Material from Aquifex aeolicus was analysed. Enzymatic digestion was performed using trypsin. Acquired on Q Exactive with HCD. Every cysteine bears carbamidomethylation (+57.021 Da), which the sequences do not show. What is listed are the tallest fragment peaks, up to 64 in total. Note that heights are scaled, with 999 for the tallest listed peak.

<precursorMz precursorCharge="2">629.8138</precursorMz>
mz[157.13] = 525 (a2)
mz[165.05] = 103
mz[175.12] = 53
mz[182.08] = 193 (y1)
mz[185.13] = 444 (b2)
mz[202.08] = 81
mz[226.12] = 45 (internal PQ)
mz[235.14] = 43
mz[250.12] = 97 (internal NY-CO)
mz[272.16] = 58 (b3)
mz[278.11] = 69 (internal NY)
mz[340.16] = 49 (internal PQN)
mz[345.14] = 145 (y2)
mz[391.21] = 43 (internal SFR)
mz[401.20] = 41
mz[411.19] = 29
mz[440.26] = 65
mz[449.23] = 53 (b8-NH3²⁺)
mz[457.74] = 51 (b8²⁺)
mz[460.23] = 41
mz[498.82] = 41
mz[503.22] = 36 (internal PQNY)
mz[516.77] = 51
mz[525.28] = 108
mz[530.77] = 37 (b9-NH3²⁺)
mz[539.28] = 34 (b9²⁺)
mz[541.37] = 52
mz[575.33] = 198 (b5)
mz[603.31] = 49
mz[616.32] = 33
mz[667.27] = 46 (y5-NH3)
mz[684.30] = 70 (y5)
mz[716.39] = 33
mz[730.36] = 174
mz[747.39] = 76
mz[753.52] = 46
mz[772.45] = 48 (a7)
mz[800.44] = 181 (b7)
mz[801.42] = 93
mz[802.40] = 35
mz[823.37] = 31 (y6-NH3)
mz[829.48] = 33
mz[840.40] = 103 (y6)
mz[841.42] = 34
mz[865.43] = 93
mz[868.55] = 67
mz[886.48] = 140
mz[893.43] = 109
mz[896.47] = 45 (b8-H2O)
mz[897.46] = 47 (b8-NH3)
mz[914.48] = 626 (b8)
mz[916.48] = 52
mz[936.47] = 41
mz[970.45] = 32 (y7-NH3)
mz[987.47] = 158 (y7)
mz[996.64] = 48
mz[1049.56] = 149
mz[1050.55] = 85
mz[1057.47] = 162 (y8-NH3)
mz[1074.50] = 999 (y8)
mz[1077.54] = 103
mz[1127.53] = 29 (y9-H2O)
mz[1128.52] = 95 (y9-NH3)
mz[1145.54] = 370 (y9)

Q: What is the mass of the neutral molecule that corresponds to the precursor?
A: The neutral mass is 1257.613 Da, from (m/z − 1.00728) × 2.

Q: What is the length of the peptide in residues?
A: Number of residues: 10.

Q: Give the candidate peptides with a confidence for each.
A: LASFRPQNYY [0.99]

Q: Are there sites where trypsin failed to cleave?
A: No missed sites.

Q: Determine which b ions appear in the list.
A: b2, b3, b5, b7, b8 and b9.